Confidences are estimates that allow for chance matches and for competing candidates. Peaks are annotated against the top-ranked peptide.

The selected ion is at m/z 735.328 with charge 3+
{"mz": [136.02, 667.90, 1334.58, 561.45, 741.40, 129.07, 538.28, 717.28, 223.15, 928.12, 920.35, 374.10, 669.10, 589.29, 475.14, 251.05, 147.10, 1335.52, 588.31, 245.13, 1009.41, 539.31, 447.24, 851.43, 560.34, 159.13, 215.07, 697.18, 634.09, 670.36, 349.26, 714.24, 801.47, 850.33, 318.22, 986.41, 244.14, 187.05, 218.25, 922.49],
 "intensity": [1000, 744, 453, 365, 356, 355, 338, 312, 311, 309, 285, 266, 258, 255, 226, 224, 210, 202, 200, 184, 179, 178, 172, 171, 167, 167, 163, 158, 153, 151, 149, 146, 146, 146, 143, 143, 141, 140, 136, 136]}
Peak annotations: y1 = 147.10, y2 = 218.25, y3 = 349.26, y6 = 714.24, y7 = 851.43, y8 = 922.49, y9 = 1009.41, y10²⁺ = 561.45, y12 = 1334.58, y12²⁺ = 667.90, y13²⁺ = 741.40, y16²⁺ = 928.12, b2 = 251.05, y1-H2O = 129.07, y6-NH3 = 697.18, b4-H2O = 447.24, b10-H2O²⁺ = 589.29, a2 = 223.15, immonium Y = 136.02, y12 M+1 = 1335.52
Best hit: YSVDEEFPDLSAHNNHMAK [high, 99%]
Modifications: none; Share of listed intensity explained: 61%; Bonds covered: 12 of 18; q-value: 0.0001; Residues whose order the peaks leave open: Y1-S2, D4-E6, P8-D9, N14-H16

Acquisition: Derived from Xenopus laevis. Sample conditions: material: egg extract; extract: biotinylated H3.3 N-terminal tail peptide pull-down, streptavidin beads. Digested with trypsin. Fragmentation: HCD; instrument: Orbitrap Fusion. Fragment m/z values are accurate only to about 0.5.